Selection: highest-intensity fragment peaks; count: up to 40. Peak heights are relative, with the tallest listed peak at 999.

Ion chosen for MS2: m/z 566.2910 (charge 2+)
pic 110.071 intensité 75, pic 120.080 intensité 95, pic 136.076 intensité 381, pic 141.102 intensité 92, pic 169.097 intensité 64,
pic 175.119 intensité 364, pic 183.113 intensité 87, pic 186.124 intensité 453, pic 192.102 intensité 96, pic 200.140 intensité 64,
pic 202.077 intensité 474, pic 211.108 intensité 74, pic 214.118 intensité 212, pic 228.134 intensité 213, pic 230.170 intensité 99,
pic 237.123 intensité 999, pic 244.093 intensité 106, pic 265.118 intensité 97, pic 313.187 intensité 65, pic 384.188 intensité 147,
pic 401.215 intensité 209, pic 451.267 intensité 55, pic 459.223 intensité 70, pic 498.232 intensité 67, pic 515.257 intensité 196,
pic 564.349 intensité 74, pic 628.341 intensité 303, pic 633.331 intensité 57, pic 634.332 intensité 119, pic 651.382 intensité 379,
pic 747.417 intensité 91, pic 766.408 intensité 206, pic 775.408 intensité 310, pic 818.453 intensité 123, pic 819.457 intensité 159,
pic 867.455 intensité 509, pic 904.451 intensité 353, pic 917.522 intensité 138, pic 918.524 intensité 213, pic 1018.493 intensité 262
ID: INEFLNPER
How sure: 99%
Theoretical neutral mass: 1130.5720 Da
Bond coverage: 7 of 8
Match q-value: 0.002
Residues the ladder does not order: P7-E8
Annotated peaks: 120.08 (imm. F), 175.12 (y1), 200.14 (a2), 211.11 (b2-NH3), 228.13 (b2), 384.19 (y3-NH3), 401.22 (y3), 498.23 (y4-NH3), 515.26 (y4), 628.34 (y5), 775.41 (y6), 904.45 (y7), 1018.49 (y8)

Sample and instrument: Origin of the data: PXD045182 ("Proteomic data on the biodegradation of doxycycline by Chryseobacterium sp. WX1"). Origin (species): Chryseobacterium sp. P567. Experimental condition: strain: WX1; material: cells; time: 24 h; medium: doxycycline degradation medium. Enzymatic digestion was performed using trypsin. Fragment spectra were generated by HCD and measured on Orbitrap Exploris 480.